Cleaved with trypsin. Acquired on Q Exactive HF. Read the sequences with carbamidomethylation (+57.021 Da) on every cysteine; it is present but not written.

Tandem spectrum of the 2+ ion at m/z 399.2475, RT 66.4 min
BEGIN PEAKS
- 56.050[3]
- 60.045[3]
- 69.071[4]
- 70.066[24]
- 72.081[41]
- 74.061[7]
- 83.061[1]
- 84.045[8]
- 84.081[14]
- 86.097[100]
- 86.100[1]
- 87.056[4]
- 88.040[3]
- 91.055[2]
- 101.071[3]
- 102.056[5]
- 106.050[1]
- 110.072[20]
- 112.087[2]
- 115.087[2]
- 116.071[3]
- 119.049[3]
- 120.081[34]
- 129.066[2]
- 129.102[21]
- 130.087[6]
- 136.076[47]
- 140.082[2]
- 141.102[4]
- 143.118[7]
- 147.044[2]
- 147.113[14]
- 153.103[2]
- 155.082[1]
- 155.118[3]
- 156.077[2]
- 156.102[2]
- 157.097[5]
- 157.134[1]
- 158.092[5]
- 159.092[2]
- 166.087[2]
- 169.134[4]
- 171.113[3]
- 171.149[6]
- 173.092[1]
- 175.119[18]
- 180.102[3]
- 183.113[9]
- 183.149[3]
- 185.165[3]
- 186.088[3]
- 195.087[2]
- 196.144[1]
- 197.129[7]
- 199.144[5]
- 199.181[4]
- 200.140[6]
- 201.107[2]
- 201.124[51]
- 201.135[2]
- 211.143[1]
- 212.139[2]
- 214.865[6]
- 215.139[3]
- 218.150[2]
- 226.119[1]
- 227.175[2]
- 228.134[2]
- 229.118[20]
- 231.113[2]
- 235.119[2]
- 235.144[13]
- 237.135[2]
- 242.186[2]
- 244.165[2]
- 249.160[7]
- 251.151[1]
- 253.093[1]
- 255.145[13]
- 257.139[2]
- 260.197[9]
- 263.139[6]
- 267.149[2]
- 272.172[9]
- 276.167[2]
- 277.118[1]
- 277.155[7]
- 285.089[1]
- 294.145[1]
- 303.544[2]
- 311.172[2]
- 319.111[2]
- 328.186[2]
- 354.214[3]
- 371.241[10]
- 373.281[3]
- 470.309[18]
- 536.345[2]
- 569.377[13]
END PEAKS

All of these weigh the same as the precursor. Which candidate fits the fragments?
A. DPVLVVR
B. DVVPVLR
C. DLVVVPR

Answer: C (DLVVVPR). Looking at matched b and y ions, we get 1 for A, 1 for B and 7 for C.

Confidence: 0.95
Assignments: y1 at 175.119, y2 at 272.172, y3 at 371.241, y4 at 470.309, y5 at 569.377, b2 at 229.118, b3 at 328.186, y1-NH3 at 158.092, y2-NH3 at 255.145, y3-NH3 at 354.214, a1 at 88.040, a2 at 201.124, VP-CO internal at 169.134, VV-CO internal at 171.149, VP internal at 197.129, VV internal at 199.144, imm P at 70.066, imm V at 72.081, imm L/I at 86.097, imm R-NH3 at 112.087